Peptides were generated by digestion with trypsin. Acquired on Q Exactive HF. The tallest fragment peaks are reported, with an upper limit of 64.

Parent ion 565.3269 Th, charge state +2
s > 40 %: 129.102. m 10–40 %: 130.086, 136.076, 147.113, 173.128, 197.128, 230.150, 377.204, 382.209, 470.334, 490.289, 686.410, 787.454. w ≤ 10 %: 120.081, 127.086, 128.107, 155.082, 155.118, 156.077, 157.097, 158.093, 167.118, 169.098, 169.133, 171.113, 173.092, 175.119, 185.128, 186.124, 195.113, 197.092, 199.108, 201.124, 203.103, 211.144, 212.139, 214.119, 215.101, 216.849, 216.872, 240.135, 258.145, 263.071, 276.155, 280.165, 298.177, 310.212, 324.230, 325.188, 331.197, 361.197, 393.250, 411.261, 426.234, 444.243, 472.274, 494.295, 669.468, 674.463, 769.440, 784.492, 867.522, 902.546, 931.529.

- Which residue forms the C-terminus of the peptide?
  Lysine, symbol K.

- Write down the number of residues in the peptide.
  The peptide has 10 residues.

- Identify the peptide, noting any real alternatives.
  (+42.01)-ATKTPVLTEK
Confidence: 99%

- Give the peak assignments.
  129.102 → y1-H2O
686.410 → y6
147.113 → y1
130.086 → y1-NH3
377.204 → y3
787.454 → y7
490.289 → y4
258.145 → y2-H2O
325.188 → b3-H2O
444.243 → b4
411.261 → int. TPVL
298.177 → int. TPV
310.212 → int. PVL
276.155 → y2
426.234 → b4-H2O
769.440 → y7-H2O
197.092 → b2-H2O
472.274 → y4-H2O
331.197 → int. TKT
280.165 → int. TPV-H2O
215.101 → b2